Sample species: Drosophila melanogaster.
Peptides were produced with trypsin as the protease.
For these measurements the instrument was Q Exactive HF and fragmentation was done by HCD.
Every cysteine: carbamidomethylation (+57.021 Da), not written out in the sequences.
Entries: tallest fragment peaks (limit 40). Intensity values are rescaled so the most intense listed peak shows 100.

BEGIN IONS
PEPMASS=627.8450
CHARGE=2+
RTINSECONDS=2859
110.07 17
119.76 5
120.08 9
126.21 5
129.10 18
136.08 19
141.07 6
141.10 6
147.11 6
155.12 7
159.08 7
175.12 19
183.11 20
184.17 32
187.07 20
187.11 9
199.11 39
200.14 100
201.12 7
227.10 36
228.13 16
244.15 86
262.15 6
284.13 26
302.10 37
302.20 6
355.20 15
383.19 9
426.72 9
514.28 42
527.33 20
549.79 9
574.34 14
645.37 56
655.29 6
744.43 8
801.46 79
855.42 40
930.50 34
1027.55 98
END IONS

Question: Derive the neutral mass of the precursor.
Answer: In daltons, 1253.675, from (m/z − 1.00728) × 2.

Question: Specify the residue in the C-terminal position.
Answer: Arginine, R.

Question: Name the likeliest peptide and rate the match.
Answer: NLPEGVALQASR
Probability: 99%

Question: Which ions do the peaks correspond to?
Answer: y1 +R 175.12, y2 +S 262.15, y5 +LQA 574.34, y6 +A 645.37, y7 +V 744.43, y8 +G 801.46, y9 +E 930.50, y10 +P 1027.55, y10(2+) 514.28, b2 +NL 228.13, a2 200.14, int AS-18 141.07, int AS 159.08, int EG 187.07, int PE-28 199.11, int PE 227.10, int PEG 284.13, int PEGV 383.19

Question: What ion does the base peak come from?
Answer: Ion a2 is the peak at m/z 200.14: the first 2 residues (NL), charge 1+, minus CO.

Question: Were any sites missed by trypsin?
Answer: No missed sites.

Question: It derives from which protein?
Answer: Small ribosomal subunit protein uS10m (mRpS10, Q9VFB2), residues 145 to 156 (other genes whose proteins hold it: 1).

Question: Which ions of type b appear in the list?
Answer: b2.